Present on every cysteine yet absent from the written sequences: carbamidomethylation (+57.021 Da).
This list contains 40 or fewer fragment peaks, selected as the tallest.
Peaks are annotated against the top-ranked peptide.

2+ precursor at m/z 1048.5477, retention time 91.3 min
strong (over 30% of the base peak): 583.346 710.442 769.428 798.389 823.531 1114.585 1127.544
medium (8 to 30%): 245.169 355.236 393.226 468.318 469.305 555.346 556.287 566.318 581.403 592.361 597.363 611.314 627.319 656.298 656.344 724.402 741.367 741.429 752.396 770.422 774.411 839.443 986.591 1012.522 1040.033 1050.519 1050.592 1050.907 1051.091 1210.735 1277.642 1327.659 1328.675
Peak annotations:
| m/z | ion |
|---|---|
| 393.226 | y3 +FAR |
| 556.287 | y4 +Y |
| 627.319 | y5 +A |
| 741.367 | y6 +N |
| 798.389 | y7 +G |
| 1012.522 | y9 +TI |
| 1127.544 | y10 +D |
| 1327.659 | y12 +SL |
| 469.305 | b4 |
| 583.346 | b5 +N |
| 769.428 | b6 +W |
| 566.318 | b5-NH3 |
| 752.396 | b6-NH3 |
| 839.443 | b7-NH3 |
| 555.346 | a5 |
| 741.429 | a6 |
| 1040.033 | p-NH3^2+ |
First choice: ILIENWSLDTIGNAYFAR, confident
Theoretical neutral mass: 2095.0738 Da | Share of listed intensity explained: 49% | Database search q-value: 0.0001 | Measured neutral mass: 2095.081 Da | Order not shown by the fragments: I1-E4, S7-L8, T10-I11, F16-R18

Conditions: Material from Adineta vaga was analysed. Recorded for this sample: material: whole animal soluble protein extract. Proteolysis: trypsin. Instrument used: timsTOF Pro.